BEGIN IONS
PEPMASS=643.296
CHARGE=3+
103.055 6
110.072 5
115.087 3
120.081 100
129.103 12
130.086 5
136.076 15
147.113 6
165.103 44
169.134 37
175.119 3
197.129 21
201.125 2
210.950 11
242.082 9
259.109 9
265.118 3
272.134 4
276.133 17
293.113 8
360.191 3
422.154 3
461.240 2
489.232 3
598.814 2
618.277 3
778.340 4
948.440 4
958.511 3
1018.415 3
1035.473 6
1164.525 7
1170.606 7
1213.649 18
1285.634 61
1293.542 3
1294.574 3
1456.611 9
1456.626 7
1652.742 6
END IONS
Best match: FQPVYEQ[+0.9840]SGLSHDYEK
Posterior probability: 99%
Lower-ranked matches: none in contention
Modified residues: deamidation on Q7 | Chemical formula: C87H122N20O30 | Calculated mass: 1926.8636 Da | Bonds covered: 9 of 15 | From protein: 2-oxoglutarate dehydrogenase E1 component (odhA, P23129) | Position in protein: 806-821 | Organism: Bacillus subtilis | Observed mass: 1926.866 Da | Stretches of unproven order: F1-Q2, P3-V4, G9-L10, S11-Y14
Explained peaks:
  110.072 immonium H
  120.081 immonium F
  129.103 y1-H2O
  130.086 y1-NH3
  136.076 immonium Y
  147.113 y1
  169.134 internal-PV-CO
  197.129 internal-PV
  201.125 internal-LS
  259.109 b2-NH3
  265.118 internal-YE-CO
  276.133 b2
  293.113 internal-YE
  360.191 internal-PVY
  422.154 internal-YEQ[+0.9840]
  489.232 internal-PVYE
  618.277 internal-PVYEQ[+0.9840]
  778.340 y6
  948.440 y8
  1035.473 y9
  1164.525 y10
  1293.542 y11
  1456.626 y12
  1652.742 b14

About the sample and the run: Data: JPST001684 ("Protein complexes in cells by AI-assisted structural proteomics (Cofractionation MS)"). The sample was prepared from Bacillus subtilis subsp. subtilis str. 168. The protein sample was treated with trypsin for digestion. The experiment used Q Exactive as its mass spectrometer.